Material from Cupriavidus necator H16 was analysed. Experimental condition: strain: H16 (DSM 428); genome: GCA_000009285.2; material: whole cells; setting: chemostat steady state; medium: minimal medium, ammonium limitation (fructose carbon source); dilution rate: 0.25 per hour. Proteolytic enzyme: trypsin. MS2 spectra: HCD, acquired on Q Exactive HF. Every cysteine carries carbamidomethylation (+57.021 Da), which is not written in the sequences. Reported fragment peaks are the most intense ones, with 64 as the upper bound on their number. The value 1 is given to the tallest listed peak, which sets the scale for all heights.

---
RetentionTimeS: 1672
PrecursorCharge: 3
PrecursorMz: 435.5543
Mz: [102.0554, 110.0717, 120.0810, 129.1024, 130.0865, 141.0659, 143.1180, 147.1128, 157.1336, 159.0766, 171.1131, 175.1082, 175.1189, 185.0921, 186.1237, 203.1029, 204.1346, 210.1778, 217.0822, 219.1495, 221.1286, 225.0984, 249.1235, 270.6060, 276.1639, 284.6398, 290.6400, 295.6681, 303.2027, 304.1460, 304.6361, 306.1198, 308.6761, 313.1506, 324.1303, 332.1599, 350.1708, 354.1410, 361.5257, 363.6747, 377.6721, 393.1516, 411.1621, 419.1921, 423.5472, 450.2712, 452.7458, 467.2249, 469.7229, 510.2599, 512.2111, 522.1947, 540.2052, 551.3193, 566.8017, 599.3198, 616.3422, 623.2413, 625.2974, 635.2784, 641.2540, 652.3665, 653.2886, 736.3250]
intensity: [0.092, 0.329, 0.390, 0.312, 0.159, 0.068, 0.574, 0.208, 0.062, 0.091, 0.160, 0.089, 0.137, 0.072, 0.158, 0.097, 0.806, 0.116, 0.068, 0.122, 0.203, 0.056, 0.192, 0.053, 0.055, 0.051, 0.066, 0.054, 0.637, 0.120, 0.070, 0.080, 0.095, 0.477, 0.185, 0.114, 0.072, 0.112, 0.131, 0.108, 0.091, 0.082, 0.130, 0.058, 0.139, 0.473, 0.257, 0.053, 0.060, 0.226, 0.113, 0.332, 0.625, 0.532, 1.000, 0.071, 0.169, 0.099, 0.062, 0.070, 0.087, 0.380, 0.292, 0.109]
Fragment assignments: 102.0554: immonium E; 110.0717: immonium H; 120.0810: immonium F; 129.1024: y1-H2O; 130.0865: y1-NH3; 147.1128: y1; 159.0766: a2; 175.1082: int TT-CO; 185.0921: int TT-H2O; 186.1237: y2-H2O; 203.1029: int TT; 204.1346: y2; 217.0822: int SE; 221.1286: int TF-CO; 225.0984: int HS; 249.1235: int TF; 270.6060: b5 2+; 276.1639: y5 2+; 303.2027: y3; 306.1198: b3-H2O; 324.1303: b3; 332.1599: int TTF-H2O; 350.1708: int TTF; 354.1410: int EHS; 377.6721: b7 2+; 393.1516: b4-H2O; 411.1621: b4; 419.1921: b8-H2O 2+; 450.2712: y4; 467.2249: int HSEI; 512.2111: a5; 522.1947: b5-H2O; 540.2052: b5; 551.3193: y5; 625.2974: a6; 635.2784: b6-H2O; 652.3665: y6; 653.2886: b6; 736.3250: b7-H2O
Putative peptide: GEHSEITTFVGK
Confidence: very strong
Modified residues: none
Monoisotopic mass: 1303.6408 Da
Explained intensity: 64%
Backbone bonds with an ion: 9 of 11
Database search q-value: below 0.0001
Source protein: NADH-quinone oxidoreductase (nuoG, Q0KCS4)
Organism: Cupriavidus necator
Order not fixed by the main ion series: G1-H3